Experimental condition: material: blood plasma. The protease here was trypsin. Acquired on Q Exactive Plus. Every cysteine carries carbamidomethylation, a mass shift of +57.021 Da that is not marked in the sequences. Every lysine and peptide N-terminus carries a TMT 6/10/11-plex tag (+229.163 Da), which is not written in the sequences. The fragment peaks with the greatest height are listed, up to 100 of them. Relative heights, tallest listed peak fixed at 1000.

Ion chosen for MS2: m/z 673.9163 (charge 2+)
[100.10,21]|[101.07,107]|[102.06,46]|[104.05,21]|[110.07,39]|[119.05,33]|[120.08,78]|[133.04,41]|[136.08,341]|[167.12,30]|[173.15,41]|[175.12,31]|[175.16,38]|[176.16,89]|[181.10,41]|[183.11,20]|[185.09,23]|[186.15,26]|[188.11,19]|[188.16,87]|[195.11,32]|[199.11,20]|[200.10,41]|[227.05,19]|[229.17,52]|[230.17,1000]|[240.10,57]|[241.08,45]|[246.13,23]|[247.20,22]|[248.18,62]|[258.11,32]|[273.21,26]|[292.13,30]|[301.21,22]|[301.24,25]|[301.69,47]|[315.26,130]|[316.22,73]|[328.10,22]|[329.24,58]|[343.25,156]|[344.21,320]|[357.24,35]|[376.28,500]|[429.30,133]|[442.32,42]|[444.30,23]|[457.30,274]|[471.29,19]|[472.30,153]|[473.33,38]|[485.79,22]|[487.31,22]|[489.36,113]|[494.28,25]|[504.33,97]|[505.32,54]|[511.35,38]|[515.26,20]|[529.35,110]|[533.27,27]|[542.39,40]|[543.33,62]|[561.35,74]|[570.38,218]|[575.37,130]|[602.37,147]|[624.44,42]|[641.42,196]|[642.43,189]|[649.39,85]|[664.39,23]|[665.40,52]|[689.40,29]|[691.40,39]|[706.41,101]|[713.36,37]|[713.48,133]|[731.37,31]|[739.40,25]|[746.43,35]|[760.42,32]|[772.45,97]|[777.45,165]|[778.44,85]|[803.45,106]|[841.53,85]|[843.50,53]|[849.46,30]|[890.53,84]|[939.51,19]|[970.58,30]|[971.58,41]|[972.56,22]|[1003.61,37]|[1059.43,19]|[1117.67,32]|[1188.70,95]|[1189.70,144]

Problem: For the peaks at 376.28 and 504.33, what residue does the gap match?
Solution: The spacing comes out at 128.05. That corresponds to glutamine (Q), residue mass 128.06.

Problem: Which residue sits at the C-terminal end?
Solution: K, that is, lysine.

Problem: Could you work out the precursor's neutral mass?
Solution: The expression (m/z − 1.00728) × 2 evaluates to 1345.818 Da.

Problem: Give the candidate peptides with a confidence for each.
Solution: NLLAMAQK (firm, 99%)

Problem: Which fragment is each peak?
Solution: 230.17 whole tag, 376.28 y1, 344.21 b1, 457.30 b2, 570.38 b3, 641.42 b4, 777.45 y5, 429.30 a2, 575.37 y3, 101.07 imm Q, 706.41 y4, 504.33 y2, 772.45 b5, 890.53 y6, 316.22 a1, 843.50 b6, 665.40 prec-NH3^2+, 542.39 a3, 1003.61 y7, 760.42 y5-NH3, 487.31 y2-NH3, 104.05 imm M

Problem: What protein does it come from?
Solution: C4a anaphylatoxin (LOC481722, A0A8P0PB17), residues 1370 to 1377; the same sequence is also encoded elsewhere (other genes: 1).